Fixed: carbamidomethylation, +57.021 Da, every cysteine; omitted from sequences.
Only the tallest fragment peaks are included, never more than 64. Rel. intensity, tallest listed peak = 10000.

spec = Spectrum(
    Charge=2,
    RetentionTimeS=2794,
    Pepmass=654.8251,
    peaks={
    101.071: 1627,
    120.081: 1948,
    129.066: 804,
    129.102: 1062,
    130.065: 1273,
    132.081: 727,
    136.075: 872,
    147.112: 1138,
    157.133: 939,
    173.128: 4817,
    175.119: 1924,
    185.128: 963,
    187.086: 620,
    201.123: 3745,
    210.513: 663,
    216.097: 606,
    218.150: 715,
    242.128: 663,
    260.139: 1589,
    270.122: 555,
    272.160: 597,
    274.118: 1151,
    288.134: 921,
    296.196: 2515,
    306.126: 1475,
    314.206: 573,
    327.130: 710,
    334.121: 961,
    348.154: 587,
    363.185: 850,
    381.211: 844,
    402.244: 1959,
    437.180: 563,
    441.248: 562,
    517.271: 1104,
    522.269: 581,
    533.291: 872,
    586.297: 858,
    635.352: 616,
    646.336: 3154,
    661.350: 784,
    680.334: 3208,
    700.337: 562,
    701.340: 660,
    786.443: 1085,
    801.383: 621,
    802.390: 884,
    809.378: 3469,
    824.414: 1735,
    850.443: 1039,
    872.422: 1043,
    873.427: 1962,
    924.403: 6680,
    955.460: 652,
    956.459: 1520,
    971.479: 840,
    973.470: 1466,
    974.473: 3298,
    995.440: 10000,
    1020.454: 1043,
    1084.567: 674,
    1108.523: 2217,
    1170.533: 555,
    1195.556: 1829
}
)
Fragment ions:
101.071  Q immonium
136.075  Y immonium
157.133  internal IA-CO
173.128  a2
175.119  y1
185.128  internal IA
201.123  b2
272.160  internal SIA
296.196  b3-H2O
314.206  b3
402.244  y3
517.271  y4
680.334  y5
809.378  y6
924.403  y7
995.440  y8
1108.523  y9
1195.556  y10
Assignment: LSIADEYDQVR
How sure: 99%
Not ruled out: n/a
PTMs: none
Formula: C56H89N15O21
Matched intensity: 51%
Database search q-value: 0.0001
Source protein: V-type proton ATPase subunit (LOC116298572, A0A6P8ICU1)
Measured neutral mass: 1307.636 Da
Further peaks fit a co-eluting peptide: QPLFYQGISEK [z=2] - y1 147.112, y3 363.185, y5 533.291, y6 661.350, y7 824.414, y8 971.479, y9 1084.567

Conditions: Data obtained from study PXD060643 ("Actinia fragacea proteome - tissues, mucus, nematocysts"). Source species: Actinia fragacea. The sample: material: nematocysts; extract: SDT buffer protein extract, trypsin digest. enzyme=trypsin. The mass spectrometer used for acquisition was Q Exactive HF.